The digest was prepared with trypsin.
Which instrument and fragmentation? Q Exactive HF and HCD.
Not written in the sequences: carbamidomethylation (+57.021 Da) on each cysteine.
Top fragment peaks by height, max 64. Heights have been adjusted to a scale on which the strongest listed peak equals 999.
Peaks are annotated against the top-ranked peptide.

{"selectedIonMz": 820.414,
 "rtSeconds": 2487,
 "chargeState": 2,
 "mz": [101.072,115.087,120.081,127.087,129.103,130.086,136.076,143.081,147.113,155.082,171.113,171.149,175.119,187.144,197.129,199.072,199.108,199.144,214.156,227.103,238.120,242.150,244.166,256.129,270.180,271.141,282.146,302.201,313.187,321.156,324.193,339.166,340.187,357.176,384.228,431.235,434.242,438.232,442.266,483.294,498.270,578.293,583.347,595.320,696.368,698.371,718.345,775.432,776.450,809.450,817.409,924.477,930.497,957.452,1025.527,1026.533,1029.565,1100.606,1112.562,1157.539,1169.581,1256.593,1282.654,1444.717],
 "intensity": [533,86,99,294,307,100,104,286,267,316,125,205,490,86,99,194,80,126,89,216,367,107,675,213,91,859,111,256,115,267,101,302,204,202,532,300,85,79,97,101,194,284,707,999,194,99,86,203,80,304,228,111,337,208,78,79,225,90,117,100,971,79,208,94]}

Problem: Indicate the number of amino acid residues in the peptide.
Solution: Peptide length = 16 residues.

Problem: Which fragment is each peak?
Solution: y1 = 147.113, y2 = 244.166, y5 = 583.347, y6 = 698.371, y9 = 957.452, y11 = 1157.539, y12 = 1256.593, b2 = 143.081, b3 = 271.141, b4 = 384.228, b5 = 483.294, y1-H2O = 129.103, y1-NH3 = 130.086, a2 = 115.087, int. AQL = 313.187, int. PEL = 340.187, Q immonium = 101.072

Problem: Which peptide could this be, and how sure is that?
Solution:
1) AAQLVAEGSDDPELPK (98%)
Likely co-fragmented peptide: GPTTLGSTDLTPPPER (2+), giving b2 = 155.082, y1 = 175.119, b3 = 256.129, b4 = 357.176, y4 = 498.270, y5 = 595.320, y6 = 696.368, y7 = 809.450, y8 = 924.477, y9 = 1025.527, y10 = 1112.562, y11 = 1169.581